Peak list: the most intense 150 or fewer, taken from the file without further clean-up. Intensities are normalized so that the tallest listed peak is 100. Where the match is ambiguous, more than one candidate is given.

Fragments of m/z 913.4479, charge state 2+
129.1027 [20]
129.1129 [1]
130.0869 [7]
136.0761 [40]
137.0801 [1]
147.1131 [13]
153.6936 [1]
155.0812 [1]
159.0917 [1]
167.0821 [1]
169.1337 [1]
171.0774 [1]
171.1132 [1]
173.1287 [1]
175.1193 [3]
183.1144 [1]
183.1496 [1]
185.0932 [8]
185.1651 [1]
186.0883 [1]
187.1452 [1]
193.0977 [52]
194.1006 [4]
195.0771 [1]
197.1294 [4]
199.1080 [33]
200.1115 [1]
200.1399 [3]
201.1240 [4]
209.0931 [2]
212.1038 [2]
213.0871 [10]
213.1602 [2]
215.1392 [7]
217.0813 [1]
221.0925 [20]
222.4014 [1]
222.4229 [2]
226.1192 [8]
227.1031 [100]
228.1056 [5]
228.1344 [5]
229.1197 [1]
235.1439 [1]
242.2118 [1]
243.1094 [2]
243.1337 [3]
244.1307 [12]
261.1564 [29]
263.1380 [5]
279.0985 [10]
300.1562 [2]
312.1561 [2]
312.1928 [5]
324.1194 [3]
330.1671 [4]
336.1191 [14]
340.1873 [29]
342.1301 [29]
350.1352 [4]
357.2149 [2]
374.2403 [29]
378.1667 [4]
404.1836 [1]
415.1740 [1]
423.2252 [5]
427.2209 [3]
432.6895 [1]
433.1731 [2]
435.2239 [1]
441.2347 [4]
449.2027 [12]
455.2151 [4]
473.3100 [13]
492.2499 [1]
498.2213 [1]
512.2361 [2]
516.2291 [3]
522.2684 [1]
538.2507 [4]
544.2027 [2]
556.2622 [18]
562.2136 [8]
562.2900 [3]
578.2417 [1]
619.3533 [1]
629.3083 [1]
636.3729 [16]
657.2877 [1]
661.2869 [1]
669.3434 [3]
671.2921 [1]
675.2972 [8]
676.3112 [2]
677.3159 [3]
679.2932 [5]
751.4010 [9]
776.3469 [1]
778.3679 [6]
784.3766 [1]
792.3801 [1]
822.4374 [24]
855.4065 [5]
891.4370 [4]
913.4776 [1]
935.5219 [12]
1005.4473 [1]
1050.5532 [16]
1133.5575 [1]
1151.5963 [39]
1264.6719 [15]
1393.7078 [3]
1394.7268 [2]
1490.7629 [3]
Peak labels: y(1)-H2O at 129.10, y(1)-NH3 at 130.09, immonium Y at 136.08, immonium Y+i at 137.08, y(1) at 147.11, int(DP-CO) at 185.09, int(VL-CO) at 185.17, int(IT-CO) at 187.15, a(2) at 193.10, a(2)+i at 194.10, int(IT-H2O) at 197.13, int(PE-CO) at 199.11, int(PE-CO)+i at 200.11, int(LN-CO) at 200.14, int(DI-CO) at 201.12, int(PE-H2O) at 209.09, int(DP) at 213.09, int(VL) at 213.16, int(IT) at 215.14, int(TD) at 217.08, b(2) at 221.09, int(PE) at 227.10, int(PE)+i at 228.11, int(LN) at 228.13, int(DI) at 229.12, int(YV-CO) at 235.14, int(EI) at 243.13, y(2)-NH3 at 244.13, y(2) at 261.16, int(YV) at 263.14, int(YD) at 279.10, int(DIA) at 300.16, int(ITD-H2O) at 312.16, int(DPE-H2O) at 324.12, int(ITD) at 330.17, b(3) at 336.12, int(PEI) at 340.19, int(DPE) at 342.13, int(ADY) at 350.14, y(3)-NH3 at 357.21, y(3) at 374.24, int(DYV) at 378.17, b(4) at 433.17, int(PEIT) at 441.23, int(ADYV) at 449.20, int(DPEI) at 455.22, y(4) at 473.31, b(5)-H2O at 544.20, int(PEITD) at 556.26, b(5) at 562.21, y(5) at 636.37, b(6)-H2O at 657.29, int(PEITDI) at 669.34, b(6) at 675.30, y(6) at 751.40, b(7) at 776.35, y(7) at 822.44, y(8) at 935.52, y(9) at 1050.55, y(10) at 1151.60, y(11) at 1264.67
Peptide call: GYDPEITDIADYVLNK
Probability correct: 99%
Precursor error: +1.7 ppm
Backbone bonds with an ion: 14 of 15
Measured neutral mass: 1824.881 Da

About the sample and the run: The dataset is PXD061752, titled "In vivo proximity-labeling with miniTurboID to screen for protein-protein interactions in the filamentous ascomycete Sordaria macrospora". Sample species: Sordaria macrospora. Sample conditions: material: mycelium, biotin affinity-enriched proteins; medium: Biomalt maize medium. Protease used: trypsin. The instrument used was Q Exactive HF. Charge deconvolution was applied to those fragments whose charge was readable.